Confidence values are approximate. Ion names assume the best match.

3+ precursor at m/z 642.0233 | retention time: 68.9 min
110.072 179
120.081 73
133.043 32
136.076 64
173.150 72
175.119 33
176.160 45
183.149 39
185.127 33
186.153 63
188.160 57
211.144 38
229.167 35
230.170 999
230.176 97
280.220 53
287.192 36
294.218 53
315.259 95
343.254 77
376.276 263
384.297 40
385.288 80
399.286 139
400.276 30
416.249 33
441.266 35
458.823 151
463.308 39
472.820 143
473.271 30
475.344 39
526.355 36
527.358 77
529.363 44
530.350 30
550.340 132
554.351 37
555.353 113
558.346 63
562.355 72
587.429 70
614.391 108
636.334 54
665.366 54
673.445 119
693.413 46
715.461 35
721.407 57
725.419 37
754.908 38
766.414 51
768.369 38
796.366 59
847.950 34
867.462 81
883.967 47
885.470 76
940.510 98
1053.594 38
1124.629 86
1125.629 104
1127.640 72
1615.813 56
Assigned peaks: 133.043 [imm C(cam)], 136.076 [imm Y], 230.170 [whole tag], 376.276 [y1], 416.249 [b1], 473.271 [b2], 475.344 [y2], 636.334 [b3], 673.445 [y4], 754.908 [y11^2], 768.369 [a4], 796.366 [b4]
Putative peptide: [TMT6plex]-WGYC[Carbamidomethyl]LGERPTVK[TMT6plex]
Match probability: 0.90
Mods: a TMT 6/10/11-plex tag on the N-terminus, carbamidomethylation on C4 and a TMT 6/10/11-plex tag on K12
Elemental formula: C82[13C]8H140N20[15N]2O22S
Calculated monoisotopic mass: 1923.0442 Da
Taxon: Homo sapiens
Neutral mass: 1923.048 Da
Stretches of unproven order: L5-R8, P9-T10

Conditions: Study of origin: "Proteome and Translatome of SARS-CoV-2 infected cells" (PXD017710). Species sampled: Homo sapiens. The sample: run type: fraction series; material: cells; fraction: 7. The proteins underwent trypsin digestion. Acquired on Q Exactive HF with HCD.